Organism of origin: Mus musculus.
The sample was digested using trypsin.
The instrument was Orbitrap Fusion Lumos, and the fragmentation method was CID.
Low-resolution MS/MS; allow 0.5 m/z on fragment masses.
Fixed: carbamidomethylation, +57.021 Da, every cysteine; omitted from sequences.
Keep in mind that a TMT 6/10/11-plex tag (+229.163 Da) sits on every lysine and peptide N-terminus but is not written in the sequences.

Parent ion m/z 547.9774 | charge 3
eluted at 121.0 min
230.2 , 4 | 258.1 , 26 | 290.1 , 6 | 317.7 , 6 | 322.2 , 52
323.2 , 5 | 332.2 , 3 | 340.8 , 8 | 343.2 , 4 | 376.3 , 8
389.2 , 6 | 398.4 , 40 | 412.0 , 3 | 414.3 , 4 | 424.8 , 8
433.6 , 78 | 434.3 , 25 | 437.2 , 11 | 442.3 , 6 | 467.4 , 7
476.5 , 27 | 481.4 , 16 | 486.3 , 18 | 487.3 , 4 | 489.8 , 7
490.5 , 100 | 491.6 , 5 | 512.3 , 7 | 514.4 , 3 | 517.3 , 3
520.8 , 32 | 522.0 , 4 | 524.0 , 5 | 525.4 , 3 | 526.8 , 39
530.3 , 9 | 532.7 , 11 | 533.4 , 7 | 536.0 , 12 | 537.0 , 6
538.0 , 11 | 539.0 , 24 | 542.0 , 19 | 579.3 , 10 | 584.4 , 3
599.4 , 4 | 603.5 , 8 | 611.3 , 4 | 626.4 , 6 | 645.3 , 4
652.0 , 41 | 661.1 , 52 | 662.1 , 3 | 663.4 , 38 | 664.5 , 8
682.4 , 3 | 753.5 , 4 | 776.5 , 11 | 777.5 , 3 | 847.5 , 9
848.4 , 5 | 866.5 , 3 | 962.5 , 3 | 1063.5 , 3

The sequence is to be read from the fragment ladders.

Precursor m/z = 547.9774, charge = 3+, neutral mass = 1640.910 Da.

y ions: C-terminus first, starting mass water plus a proton (19.018):
y2 322.2: +303.2 = a mass that would fit F + R, or M(+15.99) + R
y3 437.2: +115.0 = D
y5 663.4: +226.2 = a mass that would fit E + P, or L/I + L/I
y6 776.5: +113.1 = L/I
y7 847.5: +71.0 = A
y8 962.5: +115.0 = D
y9 1063.5: +101.0 = T
Remaining mass between the last y ion and MH+: 578.4 = a mass that would fit W + Y, after taking off the terminal +229.16

Series: b; read from: N-terminus; start: a proton (1.007):
b1 343.2: +342.2 = L/I with the terminal +229.16
b2 442.3: +99.1 = V
b3 579.3: +137.0 = H
b ion 866.5: +287.2 = a mass that would fit M + R, or T + W

These steps get as far as LVHTDAL(226.2 Da)D(303.2 Da), leaving the gaps open. Mass does not tell L from I, so L stands for either.

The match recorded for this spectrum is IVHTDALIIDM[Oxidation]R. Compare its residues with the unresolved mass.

226.2 = II (calculated 226.168)
303.2 = M[Oxidation]R (calculated 303.137)
The whole peptide comes to 1640.912 Da, against 1640.910 measured.

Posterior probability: 99%
Fragment annotation: [(322.2, "y2"), (340.8, "b4++"), (343.2, "b1"), (398.4, "b5++"), (414.3, "a2"), (433.6, "b6++"), (437.2, "y3"), (442.3, "b2"), (481.4, "b7-H2O++"), (490.5, "b7++"), (532.7, "y9++"), (538.0, "b8-H2O++"), (542.0, "precursor-H2O+++"), (579.3, "b3"), (603.5, "b9++"), (652.0, "b10-H2O++"), (661.1, "b10++"), (663.4, "y5"), (664.5, "y5 M+1"), (776.5, "y6"), (847.5, "y7"), (848.4, "y7 M+1"), (866.5, "b6"), (962.5, "y8"), (1063.5, "y9")]